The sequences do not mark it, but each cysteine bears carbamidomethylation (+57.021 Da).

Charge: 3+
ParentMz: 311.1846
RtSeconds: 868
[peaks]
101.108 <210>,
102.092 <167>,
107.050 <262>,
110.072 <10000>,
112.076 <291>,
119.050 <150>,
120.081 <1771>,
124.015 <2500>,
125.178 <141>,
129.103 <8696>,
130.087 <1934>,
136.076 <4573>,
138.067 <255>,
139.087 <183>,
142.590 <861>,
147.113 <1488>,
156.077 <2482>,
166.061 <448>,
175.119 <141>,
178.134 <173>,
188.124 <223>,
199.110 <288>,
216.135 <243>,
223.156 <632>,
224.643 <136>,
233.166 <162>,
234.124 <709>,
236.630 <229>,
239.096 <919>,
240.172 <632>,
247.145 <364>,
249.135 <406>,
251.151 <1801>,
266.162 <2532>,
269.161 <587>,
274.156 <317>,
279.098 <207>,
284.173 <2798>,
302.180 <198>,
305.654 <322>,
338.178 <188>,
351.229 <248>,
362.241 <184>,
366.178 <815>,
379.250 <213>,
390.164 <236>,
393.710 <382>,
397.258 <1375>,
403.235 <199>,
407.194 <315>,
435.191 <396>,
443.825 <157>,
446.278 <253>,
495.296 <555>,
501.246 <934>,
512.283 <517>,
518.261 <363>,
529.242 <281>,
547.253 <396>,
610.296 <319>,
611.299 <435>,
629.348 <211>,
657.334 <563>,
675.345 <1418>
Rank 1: KKYDLHK
Conf.: 99%
Other contenders: none in contention
Mods: none
Calculated mass: 930.5287 Da
Error: +3.5 ppm
Explained intensity: 70%
Bonds covered: 5 of 6
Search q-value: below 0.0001
Observed mass: 930.532 Da
Order taken from the database: none
Fragment annotation: 147.113 (y_1) | 284.173 (y_2) | 142.590 (y_2²⁺) | 397.258 (y_3) | 512.283 (y_4) | 675.345 (y_5) | 338.178 (y_5²⁺) | 129.103 (b_2²⁺) | 130.087 (y_1-NH3) | 266.162 (y_2-H2O) | 379.250 (y_3-H2O) | 657.334 (y_5-H2O) | 393.710 (y_6-NH3²⁺) | 240.172 (b_2-NH3) | 403.235 (b_3-NH3) | 518.261 (b_4-NH3) | 101.108 (a_1) | 223.156 (int(LH-CO)) | 251.151 (int(LH)) | 279.098 (int(YD)) | 366.178 (int(DLH)) | 407.194 (int(KYD)) | 529.242 (int(YDLH)) | 110.072 (immonium H) | 136.076 (immonium Y)

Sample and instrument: Recorded for this sample: material: cell pellet. Digestion enzyme: trypsin. Tandem mass spectra were obtained on Q Exactive.